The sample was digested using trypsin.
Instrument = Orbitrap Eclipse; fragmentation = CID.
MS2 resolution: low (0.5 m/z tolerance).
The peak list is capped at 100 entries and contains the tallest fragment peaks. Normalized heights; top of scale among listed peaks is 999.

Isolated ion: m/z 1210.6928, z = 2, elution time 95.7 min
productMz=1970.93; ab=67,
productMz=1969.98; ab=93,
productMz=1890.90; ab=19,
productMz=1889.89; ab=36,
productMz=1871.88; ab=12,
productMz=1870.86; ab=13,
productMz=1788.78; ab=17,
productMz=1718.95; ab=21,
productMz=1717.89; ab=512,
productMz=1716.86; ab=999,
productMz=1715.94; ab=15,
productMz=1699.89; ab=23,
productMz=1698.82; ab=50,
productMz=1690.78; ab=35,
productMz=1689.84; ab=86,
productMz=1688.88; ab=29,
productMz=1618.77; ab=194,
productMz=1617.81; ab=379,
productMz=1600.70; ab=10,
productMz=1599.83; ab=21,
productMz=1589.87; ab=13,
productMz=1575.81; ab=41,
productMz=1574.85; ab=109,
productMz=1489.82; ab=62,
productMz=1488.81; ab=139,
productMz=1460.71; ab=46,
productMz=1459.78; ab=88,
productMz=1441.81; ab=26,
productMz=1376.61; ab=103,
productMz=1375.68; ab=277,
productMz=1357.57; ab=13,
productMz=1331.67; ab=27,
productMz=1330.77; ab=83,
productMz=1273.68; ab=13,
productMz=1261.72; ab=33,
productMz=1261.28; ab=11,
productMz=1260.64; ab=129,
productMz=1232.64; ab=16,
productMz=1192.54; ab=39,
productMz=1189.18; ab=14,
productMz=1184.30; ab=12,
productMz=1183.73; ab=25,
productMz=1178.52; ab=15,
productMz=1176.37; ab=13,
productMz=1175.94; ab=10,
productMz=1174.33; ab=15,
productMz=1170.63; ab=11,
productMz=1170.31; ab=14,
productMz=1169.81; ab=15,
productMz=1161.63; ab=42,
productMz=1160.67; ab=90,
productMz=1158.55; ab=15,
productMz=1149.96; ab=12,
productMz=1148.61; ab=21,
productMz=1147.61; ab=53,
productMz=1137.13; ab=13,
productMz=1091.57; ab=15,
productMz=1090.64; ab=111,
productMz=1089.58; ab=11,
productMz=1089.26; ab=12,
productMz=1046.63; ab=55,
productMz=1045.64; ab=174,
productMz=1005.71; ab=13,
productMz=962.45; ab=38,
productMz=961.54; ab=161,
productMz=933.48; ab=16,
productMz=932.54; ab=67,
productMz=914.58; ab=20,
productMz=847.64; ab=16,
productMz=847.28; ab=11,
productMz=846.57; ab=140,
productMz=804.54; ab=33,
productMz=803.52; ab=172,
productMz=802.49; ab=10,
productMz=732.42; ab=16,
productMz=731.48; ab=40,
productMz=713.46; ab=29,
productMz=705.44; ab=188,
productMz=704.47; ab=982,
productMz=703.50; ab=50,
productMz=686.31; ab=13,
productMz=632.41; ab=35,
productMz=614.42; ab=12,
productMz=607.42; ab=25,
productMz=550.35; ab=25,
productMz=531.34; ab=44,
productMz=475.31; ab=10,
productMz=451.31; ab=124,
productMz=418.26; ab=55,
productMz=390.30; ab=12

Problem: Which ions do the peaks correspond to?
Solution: 418.26 -> b(1) | 451.31 -> y(1) | 531.34 -> b(2) | 550.35 -> y(2) | 607.42 -> y(3) | 632.41 -> b(3) | 703.50 -> a(4) | 704.47 -> y(4) | 705.44 -> y(4) 13C | 713.46 -> b(4)-18 | 731.48 -> b(4) | 732.42 -> b(4) 13C | 803.52 -> y(5) | 804.54 -> y(5) 13C | 846.57 -> b(5) | 932.54 -> y(6) | 933.48 -> y(6) 13C | 961.54 -> b(6) | 962.45 -> b(6) 13C | 1045.64 -> y(7) | 1046.63 -> y(7) 13C | 1090.64 -> b(7) | 1091.57 -> b(7) 13C | 1147.61 -> b(8) | 1148.61 -> b(8) 13C | 1160.67 -> y(8) | 1161.63 -> y(8) 13C | 1260.64 -> b(9) | 1330.77 -> y(10) | 1331.67 -> y(10) 13C | 1375.68 -> b(10) | 1376.61 -> b(10) 13C | 1441.81 -> y(11)-18 | 1459.78 -> y(11) | 1460.71 -> y(11) 13C | 1488.81 -> b(11) | 1489.82 -> b(11) 13C | 1574.85 -> y(12) | 1575.81 -> y(12) 13C | 1599.83 -> b(12)-18 | 1600.70 -> b(12)-18 13C | 1617.81 -> b(12) | 1618.77 -> b(12) 13C | 1688.88 -> a(13) | 1689.84 -> y(13) | 1690.78 -> y(13) 13C | 1698.82 -> b(13)-18 | 1716.86 -> b(13) | 1717.89 -> b(13) 13C | 1889.89 -> y(15) | 1890.90 -> y(15) 13C | 1969.98 -> b(16) | 1970.93 -> b(16) 13C

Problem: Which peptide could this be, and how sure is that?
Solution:
  (tmtpro)-ILTVDDEGLDLEVPGVK(tmtpro) (prob. 0.99)

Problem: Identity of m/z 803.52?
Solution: The ion observed at m/z 803.52 is y(5). It represents the last 5 residues (VPGVK), charge 1+.

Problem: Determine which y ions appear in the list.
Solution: y1, y2, y3, y4, y5, y6, y7, y8, y10, y11, y12, y13 and y15.

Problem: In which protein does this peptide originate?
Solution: Ribosome maturation factor RimP (rimP, A0A291QH75), residues 116 to 132.

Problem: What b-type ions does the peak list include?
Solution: b1, b2, b3, b4, b5, b6, b7, b8, b9, b10, b11, b12, b13 and b16.